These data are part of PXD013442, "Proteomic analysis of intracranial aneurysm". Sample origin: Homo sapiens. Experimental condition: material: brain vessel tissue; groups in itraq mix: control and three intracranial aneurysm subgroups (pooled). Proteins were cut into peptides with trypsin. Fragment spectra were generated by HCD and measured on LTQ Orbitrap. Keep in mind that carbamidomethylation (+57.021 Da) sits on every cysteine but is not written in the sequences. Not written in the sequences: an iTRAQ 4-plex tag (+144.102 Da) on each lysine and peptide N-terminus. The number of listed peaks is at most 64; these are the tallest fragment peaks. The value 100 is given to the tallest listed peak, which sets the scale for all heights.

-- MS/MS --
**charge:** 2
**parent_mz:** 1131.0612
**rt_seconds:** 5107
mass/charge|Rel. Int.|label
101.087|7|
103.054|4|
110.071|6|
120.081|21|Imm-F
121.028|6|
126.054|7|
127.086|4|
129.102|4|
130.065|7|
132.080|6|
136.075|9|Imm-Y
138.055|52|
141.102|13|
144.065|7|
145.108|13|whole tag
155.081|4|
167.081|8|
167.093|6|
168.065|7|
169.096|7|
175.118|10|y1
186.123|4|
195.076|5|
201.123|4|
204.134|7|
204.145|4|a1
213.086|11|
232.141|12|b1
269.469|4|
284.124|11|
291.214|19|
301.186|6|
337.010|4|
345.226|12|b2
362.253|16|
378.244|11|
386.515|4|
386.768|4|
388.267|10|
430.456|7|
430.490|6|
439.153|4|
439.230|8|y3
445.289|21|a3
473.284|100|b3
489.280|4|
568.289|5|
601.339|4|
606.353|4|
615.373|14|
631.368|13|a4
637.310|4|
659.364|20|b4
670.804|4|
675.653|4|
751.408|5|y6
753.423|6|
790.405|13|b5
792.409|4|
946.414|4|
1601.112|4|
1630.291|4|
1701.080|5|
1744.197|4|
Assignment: SLQWMAGGTFTGEALQYTR, strong, 90%
Molecular formula: C98[13C]3H153N26[15N]O30S
Calculated monoisotopic mass: 2260.1068 Da
Bond coverage: 8 of 18
From protein: Collagen alpha-1(VI) chain (COL6A1, P12109)
Position in protein: 693-711
Order taken from the database: A6-E13, A14-Q16, Y17-T18